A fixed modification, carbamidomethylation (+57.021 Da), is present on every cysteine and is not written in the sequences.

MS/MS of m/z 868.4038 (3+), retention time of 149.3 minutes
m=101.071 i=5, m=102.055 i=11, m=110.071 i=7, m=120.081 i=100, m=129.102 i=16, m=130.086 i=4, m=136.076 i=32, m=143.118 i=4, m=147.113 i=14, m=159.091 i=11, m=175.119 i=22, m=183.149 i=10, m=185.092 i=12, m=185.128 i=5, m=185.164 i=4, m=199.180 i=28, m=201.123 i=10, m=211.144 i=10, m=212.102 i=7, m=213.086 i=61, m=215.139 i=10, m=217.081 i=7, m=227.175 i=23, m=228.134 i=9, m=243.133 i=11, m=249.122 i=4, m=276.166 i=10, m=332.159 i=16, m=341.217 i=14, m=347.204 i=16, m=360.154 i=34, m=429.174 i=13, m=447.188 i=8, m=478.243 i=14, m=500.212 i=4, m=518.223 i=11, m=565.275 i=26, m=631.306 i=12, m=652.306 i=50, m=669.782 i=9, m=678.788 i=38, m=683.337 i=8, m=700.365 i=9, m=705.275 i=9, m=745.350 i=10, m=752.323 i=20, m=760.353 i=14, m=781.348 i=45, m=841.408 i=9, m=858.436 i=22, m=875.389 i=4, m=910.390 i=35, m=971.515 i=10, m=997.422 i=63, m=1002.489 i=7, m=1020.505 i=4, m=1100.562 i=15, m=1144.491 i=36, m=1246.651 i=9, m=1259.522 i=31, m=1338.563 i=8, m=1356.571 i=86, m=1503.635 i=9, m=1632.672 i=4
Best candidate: LLNPDFSAIEFPDFSDTSEMATR
Assignment confidence: 0.98
Alternatives: none found
Modified residues: none | Molecular formula: C115H171N27O40S | Calculated monoisotopic mass: 2602.1897 Da | Precursor error: -0.1 ppm | Matched intensity: 71% | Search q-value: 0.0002
Labelled peaks:
120.08 → imm. F
1356.57 → y12+
997.42 → y9+
213.09 → int PD
678.79 → y12++
1144.49 → y10+
910.39 → y8+
360.15 → int PDF
1259.52 → y11+
199.18 → a2+
227.18 → b2+
175.12 → y1+
858.44 → b8+
752.32 → y13++
347.20 → y3+
1100.56 → b10+
341.22 → b3+
478.24 → y4+
631.31 → int PDFSAI
185.09 → int PD-CO
518.22 → int PDFSA
243.13 → int IE
102.06 → imm. E
215.14 → int IE-CO
276.17 → y2+
971.52 → b9+
669.78 → y12-H2O++
841.41 → b8-NH3+
700.37 → b6+
228.13 → int LN
1503.64 → y13+
447.19 → y8-NH3++
683.34 → b6-NH3+
1338.56 → y12-H2O+
217.08 → int DT
212.10 → int NP
185.13 → int AI
1632.67 → y14+

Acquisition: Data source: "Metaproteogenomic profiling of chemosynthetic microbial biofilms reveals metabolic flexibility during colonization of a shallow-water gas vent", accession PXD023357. The sample: organism: microbial mat metagenome (Epsilon- and Gammaproteobacteria); material: filamentous microbial biofilm; setting: shallow-water marine gas vent, about 3 m depth; extract: total protein, Laemmli buffer and urea, in-gel trypsin digest; method: label-free nanoLC-MS/MS, C18, Q Exactive HF, data-dependent acquisition. The peptides come from proteins digested with trypsin.